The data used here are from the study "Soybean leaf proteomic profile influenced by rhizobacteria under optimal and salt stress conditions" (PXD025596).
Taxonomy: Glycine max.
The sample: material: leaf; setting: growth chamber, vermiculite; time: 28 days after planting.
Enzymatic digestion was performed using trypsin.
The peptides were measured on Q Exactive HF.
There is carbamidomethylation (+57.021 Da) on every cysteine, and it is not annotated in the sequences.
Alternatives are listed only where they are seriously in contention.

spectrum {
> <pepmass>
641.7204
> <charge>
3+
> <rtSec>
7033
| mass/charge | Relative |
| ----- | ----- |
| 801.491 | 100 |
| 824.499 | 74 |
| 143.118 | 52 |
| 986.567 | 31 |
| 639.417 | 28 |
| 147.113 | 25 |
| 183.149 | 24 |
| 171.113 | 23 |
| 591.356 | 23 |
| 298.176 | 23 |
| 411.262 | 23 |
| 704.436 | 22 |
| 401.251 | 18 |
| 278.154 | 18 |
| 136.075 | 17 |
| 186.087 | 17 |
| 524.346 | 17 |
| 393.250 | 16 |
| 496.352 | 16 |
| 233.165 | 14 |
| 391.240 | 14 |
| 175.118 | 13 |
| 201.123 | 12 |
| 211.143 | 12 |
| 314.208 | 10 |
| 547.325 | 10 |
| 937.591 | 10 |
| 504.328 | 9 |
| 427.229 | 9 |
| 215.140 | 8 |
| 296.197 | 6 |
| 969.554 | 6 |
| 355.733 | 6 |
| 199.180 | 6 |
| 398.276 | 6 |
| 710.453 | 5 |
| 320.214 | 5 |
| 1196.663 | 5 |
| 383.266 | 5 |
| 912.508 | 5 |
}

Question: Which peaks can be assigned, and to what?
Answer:
- y7, 801.491
- b10, 824.499
- internal-VA-CO, 143.118
- y9, 986.567
- b7, 639.417
- y1, 147.113
- internal-VA, 171.113
- y5, 591.356
- internal-PLS, 298.176
- internal-PLSL, 411.262
- y6, 704.436
- y7++, 401.251
- y2, 278.154
- internal-GQ, 186.087
- internal-PLSLL, 524.346
- y3, 391.240
- internal-LS, 201.123
- b2-NH3, 211.143
- internal-LSL, 314.208
- b11, 937.591
- y4, 504.328
- internal-LSL-H2O, 296.197
- y9-NH3, 969.554
- b8++, 355.733
- b4, 398.276
- b8, 710.453
- b7++, 320.214
- y12-NH3, 1196.663
- internal-VAVL, 383.266
- y8-NH3, 912.508

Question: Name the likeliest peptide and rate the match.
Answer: KVAVLGAAGGIGQPLSLLMK 0.99

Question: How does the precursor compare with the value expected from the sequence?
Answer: That is an error of +0.4 ppm, since the calculated m/z is 641.7202.

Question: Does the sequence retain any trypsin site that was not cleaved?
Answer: Cleavage did not occur after K1; the total is 1.

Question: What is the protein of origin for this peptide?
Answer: Malate dehydrogenase (Mdh1, Q9SPB8), residues 35 to 54; number of other genes with the same peptide: 2.